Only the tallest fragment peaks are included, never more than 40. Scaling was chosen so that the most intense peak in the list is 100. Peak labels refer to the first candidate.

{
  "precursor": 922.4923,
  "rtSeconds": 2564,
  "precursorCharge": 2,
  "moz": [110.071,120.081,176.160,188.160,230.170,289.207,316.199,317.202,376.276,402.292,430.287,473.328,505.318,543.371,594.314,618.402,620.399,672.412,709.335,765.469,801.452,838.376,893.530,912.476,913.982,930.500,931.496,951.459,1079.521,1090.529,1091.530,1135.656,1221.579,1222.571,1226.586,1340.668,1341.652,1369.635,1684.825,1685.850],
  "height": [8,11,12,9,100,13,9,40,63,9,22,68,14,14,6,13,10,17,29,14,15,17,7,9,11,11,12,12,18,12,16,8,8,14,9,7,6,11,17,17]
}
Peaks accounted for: 376.276 -> y1 | 505.318 -> y2 | 618.402 -> y3 | 765.469 -> y4 | 893.530 -> y5 | 1135.656 -> y7 | 317.202 -> b1 | 594.314 -> b3 | 709.335 -> b4 | 838.376 -> b5 | 951.459 -> b6 | 1079.521 -> b7 | 1226.586 -> b8 | 289.207 -> a1 | 913.982 -> parent-NH3 2+ | 120.081 -> immonium F | 230.170 -> cleaved tag
Rank 1: [TMT6plex]-SYNDELQFLEK[TMT6plex]
Confidence in the match: almost certain
Close rivals: none
Calculated monoisotopic mass: 1842.9769 Da
Precursor mass error: -3.7 ppm
Share of listed intensity explained: 54%
Backbone bonds with an ion: 9 of 10
Species: Homo sapiens
Stretches of unproven order: Y2-N3

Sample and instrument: The sample was taken from Homo sapiens. Conditions of this sample: run type: fraction series; material: synovial tissue; mixed groups: rheumatoid arthritis pools and osteoarthritis pools; extract: high pH reversed-phase peptide fraction. Digestion was done with trypsin. Recorded with HCD fragmentation (instrument: Q Exactive).